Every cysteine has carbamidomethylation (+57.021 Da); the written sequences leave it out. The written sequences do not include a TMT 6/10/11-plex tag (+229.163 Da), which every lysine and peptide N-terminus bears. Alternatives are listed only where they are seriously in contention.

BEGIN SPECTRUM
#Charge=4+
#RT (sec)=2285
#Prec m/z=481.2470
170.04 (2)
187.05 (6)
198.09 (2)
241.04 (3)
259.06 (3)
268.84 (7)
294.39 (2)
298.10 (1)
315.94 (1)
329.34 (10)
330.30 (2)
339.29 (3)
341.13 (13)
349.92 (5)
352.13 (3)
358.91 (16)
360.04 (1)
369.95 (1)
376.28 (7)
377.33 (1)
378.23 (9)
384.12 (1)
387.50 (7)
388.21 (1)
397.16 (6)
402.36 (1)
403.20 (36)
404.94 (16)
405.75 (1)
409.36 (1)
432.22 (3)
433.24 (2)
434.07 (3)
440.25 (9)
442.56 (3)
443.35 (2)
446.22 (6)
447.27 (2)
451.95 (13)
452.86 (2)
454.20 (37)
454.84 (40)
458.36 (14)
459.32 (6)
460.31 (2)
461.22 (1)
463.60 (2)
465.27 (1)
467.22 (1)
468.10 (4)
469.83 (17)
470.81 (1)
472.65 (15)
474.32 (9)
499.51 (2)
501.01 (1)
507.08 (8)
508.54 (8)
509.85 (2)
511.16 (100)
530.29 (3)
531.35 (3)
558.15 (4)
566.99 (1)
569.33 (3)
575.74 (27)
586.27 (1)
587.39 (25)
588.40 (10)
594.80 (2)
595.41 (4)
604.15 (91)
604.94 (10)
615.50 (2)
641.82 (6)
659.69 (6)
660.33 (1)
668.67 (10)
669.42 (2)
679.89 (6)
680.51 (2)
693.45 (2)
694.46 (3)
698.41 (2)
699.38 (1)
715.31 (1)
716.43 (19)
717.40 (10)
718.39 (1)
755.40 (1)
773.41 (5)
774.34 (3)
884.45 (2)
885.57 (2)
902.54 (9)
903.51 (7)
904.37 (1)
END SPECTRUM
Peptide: VEEEGEIVMVHEHR (prob. 0.99)
PTMs: only the fixed ones | Formula: C79[13C]4H133N22[15N]O27S | Precursor error: +1.2 ppm | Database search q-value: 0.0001 | Organism: Homo sapiens | Precursor neutral mass: 1920.959 Da | Residues the ladder does not order: V10-R14
Interpreted peaks:
mz,ion
329.34,b1
339.29,y5 2+
341.13,y8 3+
358.91,b4 2+
403.20,y10 3+
404.94,y6 2+
440.25,b2-H2O or y11-H2O 3+
451.95,b6 2+
454.20,y7 2+
458.36,b2
459.32,b2 isotope
511.16,y8 2+
569.33,b3-H2O
575.74,y9 2+
587.39,b3
588.40,b3 isotope
604.15,y10 2+
668.67,y11 2+
716.43,b4
717.40,b4 isotope
773.41,b5
774.34,b5 isotope
884.45,b6-H2O
902.54,b6

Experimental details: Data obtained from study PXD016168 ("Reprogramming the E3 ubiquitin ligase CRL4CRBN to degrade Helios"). In terms of species, the sample is from Homo sapiens. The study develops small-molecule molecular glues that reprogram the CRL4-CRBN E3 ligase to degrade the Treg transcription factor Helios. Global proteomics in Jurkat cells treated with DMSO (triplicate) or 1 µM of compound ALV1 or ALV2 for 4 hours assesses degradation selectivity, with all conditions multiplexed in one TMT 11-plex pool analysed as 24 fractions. Recorded for this sample: run type: fraction series; strain: Jurkat; material: cells; health: T-cell acute lymphoblastic leukemia cell line; time: 4 hours; tmt channels: vehicle (DMSO) x3, ALV1 1 µM, ALV2 1 µM; fraction: 11. Protease: trypsin. Acquisition details: instrument Orbitrap Fusion Lumos, fragmentation CID. The fragment scans are low resolution (about ±0.5 m/z).